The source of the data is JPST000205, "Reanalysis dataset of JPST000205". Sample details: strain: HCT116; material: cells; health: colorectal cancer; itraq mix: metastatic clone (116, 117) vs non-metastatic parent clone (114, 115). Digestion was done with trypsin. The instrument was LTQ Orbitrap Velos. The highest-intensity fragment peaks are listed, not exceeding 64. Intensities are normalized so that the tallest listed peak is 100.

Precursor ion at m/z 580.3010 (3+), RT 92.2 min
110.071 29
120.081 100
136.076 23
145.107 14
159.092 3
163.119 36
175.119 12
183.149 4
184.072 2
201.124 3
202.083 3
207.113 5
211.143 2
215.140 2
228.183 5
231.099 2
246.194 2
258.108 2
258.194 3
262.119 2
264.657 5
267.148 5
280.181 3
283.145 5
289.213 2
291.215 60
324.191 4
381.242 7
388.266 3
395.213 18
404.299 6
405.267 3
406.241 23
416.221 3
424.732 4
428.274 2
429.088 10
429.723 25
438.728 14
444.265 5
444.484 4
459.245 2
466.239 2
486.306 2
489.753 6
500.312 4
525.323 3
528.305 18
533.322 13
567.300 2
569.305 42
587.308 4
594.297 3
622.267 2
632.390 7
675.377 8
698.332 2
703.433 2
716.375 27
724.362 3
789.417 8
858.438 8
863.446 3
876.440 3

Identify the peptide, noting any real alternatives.
[iTRAQ4plex]-VHFFNSFFYDK[iTRAQ4plex] [0.99]

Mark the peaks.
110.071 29 imm H
120.081 100 imm F
136.076 23 imm Y
145.107 14 unassigned
159.092 3 unassigned
163.119 36 unassigned
175.119 12 unassigned
183.149 4 unassigned
184.072 2 NS-H2O internal
201.124 3 unassigned
202.083 3 NS internal
207.113 5 unassigned
211.143 2 unassigned
215.140 2 unassigned
228.183 5 unassigned
231.099 2 unassigned
246.194 2 unassigned
258.108 2 unassigned
258.194 3 unassigned
262.119 2 FN internal
264.657 5 b3²⁺
267.148 5 unassigned
280.181 3 unassigned
283.145 5 unassigned
289.213 2 unassigned
291.215 60 y1
324.191 4 unassigned
381.242 7 b2
388.266 3 unassigned
395.213 18 b5²⁺
404.299 6 unassigned
405.267 3 unassigned
406.241 23 y2
416.221 3 unassigned
424.732 4 unassigned
428.274 2 unassigned
429.088 10 unassigned
429.723 25 b6-H2O²⁺
438.728 14 b6²⁺
444.265 5 unassigned
444.484 4 unassigned
459.245 2 unassigned
466.239 2 unassigned
486.306 2 unassigned
489.753 6 unassigned
500.312 4 a3
525.323 3 unassigned
528.305 18 b3
533.322 13 unassigned
567.300 2 unassigned
569.305 42 y3
587.308 4 unassigned
594.297 3 unassigned
622.267 2 unassigned
632.390 7 unassigned
675.377 8 b4
698.332 2 unassigned
703.433 2 unassigned
716.375 27 y4
724.362 3 unassigned
789.417 8 b5
858.438 8 b6-H2O
863.446 3 y5
876.440 3 unassigned

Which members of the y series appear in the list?
y1, y2, y3, y4 and y5.

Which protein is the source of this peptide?
Sentrin-specific protease 3 (SENP3, Q9H4L4), residues 422 to 432.

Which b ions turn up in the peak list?
b2, b3, b4, b5 and b6.